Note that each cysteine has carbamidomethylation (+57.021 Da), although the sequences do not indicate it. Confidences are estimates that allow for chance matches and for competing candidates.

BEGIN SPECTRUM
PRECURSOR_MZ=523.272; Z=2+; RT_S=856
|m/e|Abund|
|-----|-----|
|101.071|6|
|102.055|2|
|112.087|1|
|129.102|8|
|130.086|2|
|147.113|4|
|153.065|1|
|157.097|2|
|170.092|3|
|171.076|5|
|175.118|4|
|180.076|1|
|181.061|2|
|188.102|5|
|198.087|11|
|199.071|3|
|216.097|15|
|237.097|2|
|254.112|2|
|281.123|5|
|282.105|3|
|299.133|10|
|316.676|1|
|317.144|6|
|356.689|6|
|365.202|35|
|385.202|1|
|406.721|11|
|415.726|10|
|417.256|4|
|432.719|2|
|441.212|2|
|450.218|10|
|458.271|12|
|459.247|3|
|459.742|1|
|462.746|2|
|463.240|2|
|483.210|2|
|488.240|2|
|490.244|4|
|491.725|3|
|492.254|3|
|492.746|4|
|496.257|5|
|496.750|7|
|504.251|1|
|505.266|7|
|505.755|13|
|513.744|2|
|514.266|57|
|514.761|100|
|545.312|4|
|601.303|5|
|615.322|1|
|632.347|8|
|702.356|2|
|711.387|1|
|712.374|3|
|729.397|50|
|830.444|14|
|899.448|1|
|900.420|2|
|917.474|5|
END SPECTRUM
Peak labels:
147.113: y1 +K
417.256: y3 +NR
545.312: y4 +Q
632.347: y5 +S
316.676: y5^2
729.397: y6 +P
365.202: y6^2
830.444: y7 +T
415.726: y7^2
917.474: y8 +S
216.097: b2 +QS
317.144: b3 +T
450.218: b8^2
129.102: y1-H2O
130.086: y1-NH3
615.322: y5-NH3
711.387: y6-H2O
712.374: y6-NH3
356.689: y6-NH3^2
406.721: y7-H2O^2
198.087: b2-H2O
199.071: b2-NH3
299.133: b3-H2O
441.212: b8-H2O^2
101.071: a1
188.102: a2
514.266: p-H2O^2
514.761: p-NH3^2
112.087: immonium R-NH3
Best hit: QSTPSQNRK
Confidence: 99%
Elemental formula: C41H72N16O16
Calculated monoisotopic mass: 1044.5312 Da
Source protein: Ribosomal RNA processing protein 1 homolog A (RRP1, P56182)
Position in protein: 314-322
Neutral mass: 1044.529 Da
Order not shown by the fragments: N7-R8

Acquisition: Derived from Homo sapiens. The sample: material: primary fallopian tube epithelial cells. Digestion protease: trypsin. Dissociation method: HCD.